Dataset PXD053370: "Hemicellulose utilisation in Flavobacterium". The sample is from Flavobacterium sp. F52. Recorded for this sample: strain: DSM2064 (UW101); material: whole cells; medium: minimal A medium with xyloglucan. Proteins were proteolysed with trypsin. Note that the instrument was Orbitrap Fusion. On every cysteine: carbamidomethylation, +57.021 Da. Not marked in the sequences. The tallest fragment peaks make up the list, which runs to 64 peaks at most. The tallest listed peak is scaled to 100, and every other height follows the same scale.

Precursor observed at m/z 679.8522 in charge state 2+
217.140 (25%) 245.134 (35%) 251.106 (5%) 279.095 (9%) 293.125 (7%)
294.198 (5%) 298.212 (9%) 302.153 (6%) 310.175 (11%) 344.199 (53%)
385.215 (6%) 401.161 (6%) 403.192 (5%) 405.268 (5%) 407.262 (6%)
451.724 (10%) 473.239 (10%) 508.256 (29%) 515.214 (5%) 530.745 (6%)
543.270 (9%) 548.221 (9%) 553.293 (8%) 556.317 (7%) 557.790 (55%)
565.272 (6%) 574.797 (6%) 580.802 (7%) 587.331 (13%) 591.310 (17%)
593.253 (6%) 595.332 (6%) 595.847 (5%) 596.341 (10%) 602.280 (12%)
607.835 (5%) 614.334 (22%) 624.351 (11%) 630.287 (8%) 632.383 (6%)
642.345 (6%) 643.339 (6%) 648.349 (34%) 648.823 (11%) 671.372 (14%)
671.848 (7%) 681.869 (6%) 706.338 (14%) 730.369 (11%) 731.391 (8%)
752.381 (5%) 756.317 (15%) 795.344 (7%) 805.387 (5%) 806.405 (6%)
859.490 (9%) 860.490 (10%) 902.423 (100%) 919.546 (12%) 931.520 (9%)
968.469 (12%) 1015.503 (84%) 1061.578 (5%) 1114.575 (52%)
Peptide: MIVLGDKEYYK
Confidence: very high, 99%
Chemical formula: C63H99N13O18S
Monoisotopic mass: 1357.6952 Da
Precursor error: -3.9 ppm
Explained intensity: 54%
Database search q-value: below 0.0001
Neutral mass: 1357.690 Da
Residues the ladder does not order: G5-D6, Y10-K11
Peak annotations:
ion	m/z
a2	217.140
b2	245.134
y2	310.175
b3	344.199
y3	473.239
y8²⁺	508.256
y9²⁺	557.790
y4	602.280
y10²⁺	614.334
y5	730.369
y7	902.423
y8	1015.503
y9	1114.575